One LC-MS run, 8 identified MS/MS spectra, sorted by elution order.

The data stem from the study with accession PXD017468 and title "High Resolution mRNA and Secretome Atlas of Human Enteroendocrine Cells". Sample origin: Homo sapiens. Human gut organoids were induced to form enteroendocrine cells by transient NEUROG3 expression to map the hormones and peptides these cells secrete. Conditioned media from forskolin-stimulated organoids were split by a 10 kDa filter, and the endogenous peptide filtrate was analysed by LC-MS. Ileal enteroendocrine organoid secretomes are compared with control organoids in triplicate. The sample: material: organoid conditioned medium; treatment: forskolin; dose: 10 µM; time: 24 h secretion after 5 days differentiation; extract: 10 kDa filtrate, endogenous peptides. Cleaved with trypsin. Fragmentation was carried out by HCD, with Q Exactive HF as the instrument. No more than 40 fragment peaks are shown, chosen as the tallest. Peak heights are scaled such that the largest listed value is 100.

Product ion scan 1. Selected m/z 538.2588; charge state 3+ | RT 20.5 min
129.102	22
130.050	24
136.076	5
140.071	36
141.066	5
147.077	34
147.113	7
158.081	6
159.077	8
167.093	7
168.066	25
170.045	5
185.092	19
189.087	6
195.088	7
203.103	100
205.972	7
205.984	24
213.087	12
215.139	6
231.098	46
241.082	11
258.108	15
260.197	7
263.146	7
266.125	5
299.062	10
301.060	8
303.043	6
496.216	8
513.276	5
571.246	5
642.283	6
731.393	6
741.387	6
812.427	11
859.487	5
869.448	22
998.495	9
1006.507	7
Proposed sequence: TEELNREVAGHTEQ
Probability: 90%
Peak assignments:
129.102	22	n/a
130.050	24	y1-NH3+
136.076	5	n/a
140.071	36	n/a
141.066	5	n/a
147.077	34	y1+
147.113	7	n/a
158.081	6	n/a
159.077	8	n/a
167.093	7	int(GH-CO)
168.066	25	n/a
170.045	5	n/a
185.092	19	n/a
189.087	6	n/a
195.088	7	int(GH)
203.103	100	a2+
205.972	7	n/a
205.984	24	n/a
213.087	12	b2-H2O+
215.139	6	n/a
231.098	46	b2+
241.082	11	n/a
258.108	15	y2-H2O+
260.197	7	n/a
263.146	7	n/a
266.125	5	int(AGH)
299.062	10	n/a
301.060	8	n/a
303.043	6	n/a
496.216	8	y4-H2O+
513.276	5	int(ELNR)
571.246	5	y5+
642.283	6	y6+
731.393	6	n/a
741.387	6	n/a
812.427	11	n/a
859.487	5	n/a
869.448	22	n/a
998.495	9	n/a
1006.507	7	n/a

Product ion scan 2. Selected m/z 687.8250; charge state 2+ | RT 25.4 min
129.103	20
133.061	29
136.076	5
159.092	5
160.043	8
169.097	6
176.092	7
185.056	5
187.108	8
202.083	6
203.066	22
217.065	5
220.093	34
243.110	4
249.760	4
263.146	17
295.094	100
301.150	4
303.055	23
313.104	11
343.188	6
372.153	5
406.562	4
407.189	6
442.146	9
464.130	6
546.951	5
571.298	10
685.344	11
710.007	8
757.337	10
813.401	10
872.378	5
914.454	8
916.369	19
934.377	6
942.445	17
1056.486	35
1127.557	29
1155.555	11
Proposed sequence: WRVENQENVSN
Probability: 99%
Peak assignments:
129.103	20	n/a
133.061	29	y1+
136.076	5	n/a
159.092	5	immonium W
160.043	8	n/a
169.097	6	int(VS-H2O)
176.092	7	n/a
185.056	5	n/a
187.108	8	int(VS)
202.083	6	y2-H2O+
203.066	22	y2-NH3+
217.065	5	n/a
220.093	34	y2+
243.110	4	int(NQ)
249.760	4	n/a
263.146	17	n/a
295.094	100	n/a
301.150	4	y3-H2O+
303.055	23	n/a
313.104	11	n/a
343.188	6	b2+
372.153	5	int(ENQ)
406.562	4	n/a
407.189	6	n/a
442.146	9	n/a
464.130	6	n/a
546.951	5	n/a
571.298	10	b4+
685.344	11	b5+
710.007	8	n/a
757.337	10	n/a
813.401	10	b6+
872.378	5	n/a
914.454	8	a7+
916.369	19	y8-NH3+
934.377	6	n/a
942.445	17	b7+
1056.486	35	b8+
1127.557	29	a9+
1155.555	11	b9+

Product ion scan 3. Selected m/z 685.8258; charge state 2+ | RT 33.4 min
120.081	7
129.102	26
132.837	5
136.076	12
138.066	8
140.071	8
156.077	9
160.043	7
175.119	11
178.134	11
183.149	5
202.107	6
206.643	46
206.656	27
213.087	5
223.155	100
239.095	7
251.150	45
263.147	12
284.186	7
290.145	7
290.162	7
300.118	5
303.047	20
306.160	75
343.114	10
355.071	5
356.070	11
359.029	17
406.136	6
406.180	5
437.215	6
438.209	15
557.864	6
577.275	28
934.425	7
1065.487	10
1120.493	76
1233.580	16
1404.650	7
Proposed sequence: HIGEEIDGVDMR
Probability: 99%
Peak assignments:
120.081	7	n/a
129.102	26	n/a
132.837	5	n/a
136.076	12	n/a
138.066	8	n/a
140.071	8	n/a
156.077	9	n/a
160.043	7	n/a
175.119	11	y1+
178.134	11	n/a
183.149	5	n/a
202.107	6	n/a
206.643	46	n/a
206.656	27	n/a
213.087	5	n/a
223.155	100	a2+
239.095	7	n/a
251.150	45	b2+
263.147	12	n/a
284.186	7	n/a
290.145	7	n/a
290.162	7	b3-H2O+
300.118	5	n/a
303.047	20	n/a
306.160	75	y2+
343.114	10	n/a
355.071	5	n/a
356.070	11	n/a
359.029	17	n/a
406.136	6	n/a
406.180	5	n/a
437.215	6	b4+
438.209	15	n/a
557.864	6	n/a
577.275	28	y5+
934.425	7	y8+
1065.487	10	b10+
1120.493	76	y10+
1233.580	16	y11+
1404.650	7	n/a

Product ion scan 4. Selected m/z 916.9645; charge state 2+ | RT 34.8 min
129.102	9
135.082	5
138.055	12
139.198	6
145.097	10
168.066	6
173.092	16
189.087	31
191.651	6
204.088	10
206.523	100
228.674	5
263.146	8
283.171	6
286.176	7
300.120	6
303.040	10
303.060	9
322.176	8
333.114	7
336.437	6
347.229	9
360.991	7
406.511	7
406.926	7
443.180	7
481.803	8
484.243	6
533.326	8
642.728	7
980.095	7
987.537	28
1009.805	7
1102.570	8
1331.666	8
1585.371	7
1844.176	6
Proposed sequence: TALSETQDPEEVSVTVK
Probability: 90%
Peak assignments:
129.102	9	y1-H2O+
135.082	5	n/a
138.055	12	n/a
139.198	6	n/a
145.097	10	a2+
168.066	6	n/a
173.092	16	b2+
189.087	31	n/a
191.651	6	n/a
204.088	10	n/a
206.523	100	n/a
228.674	5	n/a
263.146	8	n/a
283.171	6	n/a
286.176	7	b3+
300.120	6	n/a
303.040	10	n/a
303.060	9	n/a
322.176	8	n/a
333.114	7	n/a
336.437	6	n/a
347.229	9	y3+
360.991	7	n/a
406.511	7	n/a
406.926	7	n/a
443.180	7	n/a
481.803	8	n/a
484.243	6	b5-H2O+
533.326	8	y5+
642.728	7	n/a
980.095	7	n/a
987.537	28	y9+
1009.805	7	n/a
1102.570	8	y10+
1331.666	8	y12+
1585.371	7	n/a
1844.176	6	n/a

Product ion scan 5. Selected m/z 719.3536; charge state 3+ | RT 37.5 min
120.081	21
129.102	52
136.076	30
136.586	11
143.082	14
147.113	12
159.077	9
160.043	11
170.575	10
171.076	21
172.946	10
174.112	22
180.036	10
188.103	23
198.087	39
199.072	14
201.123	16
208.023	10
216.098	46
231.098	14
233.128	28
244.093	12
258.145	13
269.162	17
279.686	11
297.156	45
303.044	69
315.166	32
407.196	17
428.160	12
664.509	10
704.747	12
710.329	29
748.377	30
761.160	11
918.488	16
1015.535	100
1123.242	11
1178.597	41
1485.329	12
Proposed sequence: NTVLSGGTTM(+15.99)YPGIADRMQK
Probability: 90%
Peak assignments:
120.081	21	n/a
129.102	52	y1-H2O+
136.076	30	immonium Y
136.586	11	n/a
143.082	14	n/a
147.113	12	y1+
159.077	9	int(GT)
160.043	11	n/a
170.575	10	n/a
171.076	21	n/a
172.946	10	n/a
174.112	22	n/a
180.036	10	n/a
188.103	23	a2+
198.087	39	b2-H2O+
199.072	14	b2-NH3+
201.123	16	int(TV)
208.023	10	n/a
216.098	46	b2+
231.098	14	n/a
233.128	28	n/a
244.093	12	n/a
258.145	13	y2-NH3+
269.162	17	n/a
279.686	11	n/a
297.156	45	b3-H2O+
303.044	69	n/a
315.166	32	b3+
407.196	17	n/a
428.160	12	n/a
664.509	10	n/a
704.747	12	n/a
710.329	29	n/a
748.377	30	y6+
761.160	11	n/a
918.488	16	y8+
1015.535	100	y9+
1123.242	11	n/a
1178.597	41	y10+
1485.329	12	n/a

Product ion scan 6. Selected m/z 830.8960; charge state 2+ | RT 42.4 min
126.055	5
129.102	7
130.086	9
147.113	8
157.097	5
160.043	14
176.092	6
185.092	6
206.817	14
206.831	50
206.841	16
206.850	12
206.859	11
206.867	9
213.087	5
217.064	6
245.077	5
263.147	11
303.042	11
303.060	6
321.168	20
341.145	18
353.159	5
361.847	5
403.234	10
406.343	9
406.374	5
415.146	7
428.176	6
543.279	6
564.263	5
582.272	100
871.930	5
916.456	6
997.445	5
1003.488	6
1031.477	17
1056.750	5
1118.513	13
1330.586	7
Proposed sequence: SPDDPSRYISPDQLA
Probability: 85%
Other possibilities: another sequence or form (prob. 15%)
Peak assignments:
126.055	5	n/a
129.102	7	n/a
130.086	9	n/a
147.113	8	n/a
157.097	5	a2+
160.043	14	n/a
176.092	6	n/a
185.092	6	b2+
206.817	14	n/a
206.831	50	n/a
206.841	16	n/a
206.850	12	n/a
206.859	11	n/a
206.867	9	n/a
213.087	5	n/a
217.064	6	n/a
245.077	5	n/a
263.147	11	n/a
303.042	11	n/a
303.060	6	n/a
321.168	20	n/a
341.145	18	n/a
353.159	5	n/a
361.847	5	n/a
403.234	10	n/a
406.343	9	n/a
406.374	5	n/a
415.146	7	b4+
428.176	6	n/a
543.279	6	y5+
564.263	5	n/a
582.272	100	n/a
871.930	5	n/a
916.456	6	n/a
997.445	5	n/a
1003.488	6	a9+
1031.477	17	b9+
1056.750	5	n/a
1118.513	13	b10+
1330.586	7	b12+

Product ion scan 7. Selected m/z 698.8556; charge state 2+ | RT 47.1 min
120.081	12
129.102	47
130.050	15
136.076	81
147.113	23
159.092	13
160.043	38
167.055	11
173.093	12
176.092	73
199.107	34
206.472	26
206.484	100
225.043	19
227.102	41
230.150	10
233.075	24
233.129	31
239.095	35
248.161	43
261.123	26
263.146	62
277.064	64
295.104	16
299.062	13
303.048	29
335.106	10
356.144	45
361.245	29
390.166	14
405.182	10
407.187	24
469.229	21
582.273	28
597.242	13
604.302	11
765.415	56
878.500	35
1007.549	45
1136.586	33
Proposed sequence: YPEEISSMVLTK
Probability: 99%
Peak assignments:
120.081	12	n/a
129.102	47	y1-H2O+
130.050	15	n/a
136.076	81	immonium Y
147.113	23	y1+
159.092	13	n/a
160.043	38	n/a
167.055	11	n/a
173.093	12	n/a
176.092	73	n/a
199.107	34	n/a
206.472	26	n/a
206.484	100	n/a
225.043	19	n/a
227.102	41	n/a
230.150	10	y2-H2O+
233.075	24	n/a
233.129	31	a2+
239.095	35	n/a
248.161	43	y2+
261.123	26	b2+
263.146	62	n/a
277.064	64	n/a
295.104	16	n/a
299.062	13	n/a
303.048	29	n/a
335.106	10	n/a
356.144	45	int(PEE)
361.245	29	y3+
390.166	14	b3+
405.182	10	int(SSMV)
407.187	24	n/a
469.229	21	int(PEEI)
582.273	28	n/a
597.242	13	n/a
604.302	11	n/a
765.415	56	y7+
878.500	35	y8+
1007.549	45	y9+
1136.586	33	y10+

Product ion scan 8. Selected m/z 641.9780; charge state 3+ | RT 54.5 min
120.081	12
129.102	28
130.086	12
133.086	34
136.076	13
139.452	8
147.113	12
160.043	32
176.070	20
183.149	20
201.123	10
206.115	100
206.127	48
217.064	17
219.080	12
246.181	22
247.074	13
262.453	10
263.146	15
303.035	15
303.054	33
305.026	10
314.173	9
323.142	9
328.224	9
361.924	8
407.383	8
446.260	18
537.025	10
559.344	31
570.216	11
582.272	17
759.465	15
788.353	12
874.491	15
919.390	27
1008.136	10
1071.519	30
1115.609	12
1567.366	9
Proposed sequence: MDNSRSLDMDSIIAEVK
Probability: 99%
Peak assignments:
120.081	12	n/a
129.102	28	y1-H2O+
130.086	12	y1-NH3+
133.086	34	n/a
136.076	13	n/a
139.452	8	n/a
147.113	12	y1+
160.043	32	n/a
176.070	20	n/a
183.149	20	n/a
201.123	10	n/a
206.115	100	n/a
206.127	48	n/a
217.064	17	n/a
219.080	12	a2+
246.181	22	y2+
247.074	13	b2+
262.453	10	n/a
263.146	15	n/a
303.035	15	n/a
303.054	33	n/a
305.026	10	n/a
314.173	9	int(IAE)
323.142	9	n/a
328.224	9	n/a
361.924	8	n/a
407.383	8	n/a
446.260	18	y4+
537.025	10	n/a
559.344	31	y5+
570.216	11	n/a
582.272	17	n/a
759.465	15	y7+
788.353	12	n/a
874.491	15	y8+
919.390	27	b8+
1008.136	10	n/a
1071.519	30	n/a
1115.609	12	n/a
1567.366	9	n/a